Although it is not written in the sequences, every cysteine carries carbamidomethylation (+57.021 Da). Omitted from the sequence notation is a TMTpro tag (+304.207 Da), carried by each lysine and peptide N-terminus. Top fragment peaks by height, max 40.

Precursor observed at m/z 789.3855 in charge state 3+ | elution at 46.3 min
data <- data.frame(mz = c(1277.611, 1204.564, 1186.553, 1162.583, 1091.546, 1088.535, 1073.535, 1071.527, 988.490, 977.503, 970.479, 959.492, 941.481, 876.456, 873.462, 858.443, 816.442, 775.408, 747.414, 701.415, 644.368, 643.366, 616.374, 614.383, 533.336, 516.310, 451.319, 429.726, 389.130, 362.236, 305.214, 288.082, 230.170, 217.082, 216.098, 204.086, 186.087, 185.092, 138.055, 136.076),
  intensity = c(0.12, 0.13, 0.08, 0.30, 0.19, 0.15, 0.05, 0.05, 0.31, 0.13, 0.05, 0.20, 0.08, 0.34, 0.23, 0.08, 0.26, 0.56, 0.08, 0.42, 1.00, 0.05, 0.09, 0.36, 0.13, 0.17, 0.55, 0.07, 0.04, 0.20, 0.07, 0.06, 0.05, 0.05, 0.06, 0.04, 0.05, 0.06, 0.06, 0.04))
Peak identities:
ion	m/z
immonium Y	136.076
GQ internal	186.087
TN internal	216.098
DT internal	217.082
DGD internal	288.082
tag ion	305.214
b1	362.236
DTDG internal	389.130
y1	451.319
b3	516.310
y2	614.383
a4	616.374
b4	644.368
y3	701.415
a5	747.414
b5	775.408
y4	816.442
b6-18	858.443
y5	873.462
b6	876.456
b7-18	959.492
y6-18	970.479
b7	977.503
y6	988.490
y7-18	1071.527
b8-18	1073.535
b8	1091.546
b9	1162.583
y8-18	1186.553
y8	1204.564
b10	1277.611
Candidate: GPGQMTTNADTDGDSYK
Confidence: confident
PTMs: only the fixed ones
Mass error: -0.3 ppm
Matched intensity: 90%
Backbone bonds with an ion: 15 of 16
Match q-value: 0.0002
Protein: Beta-adducin (Add2, Q05764)
Observed mass: 2365.135 Da
Residues whose order the peaks leave open: P2-G3

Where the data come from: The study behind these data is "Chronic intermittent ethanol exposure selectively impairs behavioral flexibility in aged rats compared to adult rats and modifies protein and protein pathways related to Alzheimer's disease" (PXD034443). The material is from Rattus norvegicus. The sample: material: hippocampus; time: young adult (8 weeks old at start); tmt mix: ethanol gavage and water gavage rats; fraction: 17. Digestion protease: trypsin. Recorded on Q Exactive HF.